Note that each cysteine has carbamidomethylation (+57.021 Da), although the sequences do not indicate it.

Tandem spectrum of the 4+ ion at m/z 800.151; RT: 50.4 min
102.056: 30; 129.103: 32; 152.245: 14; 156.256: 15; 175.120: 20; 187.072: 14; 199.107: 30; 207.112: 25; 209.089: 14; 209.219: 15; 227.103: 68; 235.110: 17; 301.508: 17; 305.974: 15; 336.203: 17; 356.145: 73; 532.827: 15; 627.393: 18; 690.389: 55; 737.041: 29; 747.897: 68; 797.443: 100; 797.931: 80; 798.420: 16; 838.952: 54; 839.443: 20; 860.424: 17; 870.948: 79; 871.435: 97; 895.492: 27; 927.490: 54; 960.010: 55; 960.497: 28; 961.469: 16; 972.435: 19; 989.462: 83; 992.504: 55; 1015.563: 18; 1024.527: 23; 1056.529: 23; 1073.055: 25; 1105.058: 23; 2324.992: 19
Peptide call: KLNFNGEGEPEELM[Oxidation]VDNWRPAQPLKNR (90%)
Mods: oxidation on M14
Molecular formula: C139H217N41O44S
Calculated monoisotopic mass: 3196.5724 Da
Backbone bonds with an ion: 9 of 26
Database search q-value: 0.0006
Order not shown by the fragments: K1-G8, M14-V15, N17-Q22, P23-N26
Fragment assignments: 175.120 y1; 627.393 y5; 690.389 y11^2; 747.897 y12^2; 870.948 y14^2; 927.490 y15^2; 1056.529 y17^2; 1105.058 y18^2; 737.041 y18^3; 860.424 b8; 989.462 b9; 838.952 y14-CH4SO^2; 895.492 y15-CH4SO^2; 1024.527 y17-CH4SO^2; 1073.055 y18-CH4SO^2; 972.435 b9-NH3; 961.469 a9; 356.145 int EPE; 102.056 Imm-E

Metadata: Organism(s): Homo sapiens. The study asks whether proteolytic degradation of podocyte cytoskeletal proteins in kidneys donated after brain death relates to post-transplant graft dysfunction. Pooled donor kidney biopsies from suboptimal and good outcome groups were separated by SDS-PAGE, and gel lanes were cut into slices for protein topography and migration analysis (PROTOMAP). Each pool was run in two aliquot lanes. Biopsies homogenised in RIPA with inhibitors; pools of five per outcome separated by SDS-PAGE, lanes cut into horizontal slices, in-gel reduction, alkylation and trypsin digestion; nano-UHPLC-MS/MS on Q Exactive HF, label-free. Sample details: run type: fraction series; material: kidney cortex biopsy, pooled; fraction: gel slice 18. Proteolysis: trypsin. The spectra were recorded on Q Exactive HF.